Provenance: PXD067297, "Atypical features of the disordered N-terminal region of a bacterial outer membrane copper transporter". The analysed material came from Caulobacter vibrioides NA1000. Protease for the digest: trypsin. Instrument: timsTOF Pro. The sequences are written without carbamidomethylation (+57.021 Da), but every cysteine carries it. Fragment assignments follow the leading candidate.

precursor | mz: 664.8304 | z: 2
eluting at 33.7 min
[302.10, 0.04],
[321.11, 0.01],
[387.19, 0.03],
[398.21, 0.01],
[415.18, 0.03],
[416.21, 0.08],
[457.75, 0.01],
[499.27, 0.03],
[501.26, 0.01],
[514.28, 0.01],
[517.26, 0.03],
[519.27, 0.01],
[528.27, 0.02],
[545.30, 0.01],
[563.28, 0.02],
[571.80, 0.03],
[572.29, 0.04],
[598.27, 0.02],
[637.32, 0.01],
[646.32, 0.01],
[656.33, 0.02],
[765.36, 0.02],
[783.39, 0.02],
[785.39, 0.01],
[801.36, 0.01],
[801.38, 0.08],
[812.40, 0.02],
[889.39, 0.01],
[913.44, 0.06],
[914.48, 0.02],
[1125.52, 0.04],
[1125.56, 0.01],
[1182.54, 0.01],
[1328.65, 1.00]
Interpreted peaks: b3 302.10, a4 387.19, b4 415.18, y4 416.21, y8²⁺ 457.75, internal-LHFT 499.27, y9²⁺ 514.28, y5 517.26, b5 528.27, y10-NH3²⁺ 563.28, y10²⁺ 571.80, y6-H2O 646.32, precursor-NH3²⁺ 656.33, y7-H2O 783.39, y7 801.38, b7 812.40, b8 913.44, y8 914.48, b10 1125.52, y10-NH3 1125.56, b11 1182.54, precursor 1328.65
Call: GEDLLHFTPDGK
Posterior probability: 99%
Modifications: none
Elemental formula: C59H89N15O20
Monoisotopic mass: 1327.6408 Da
Matched intensity: 90%
Bond coverage: 8 of 11
Source protein: Aminoacyl peptidase (CCNA_02753, A0A0H3C9W9)
Residues: 446-457
Organism: Caulobacter vibrioides
Measured neutral mass: 1327.646 Da
Order not fixed by the main ion series: G1-E2, H6-F7, P9-D10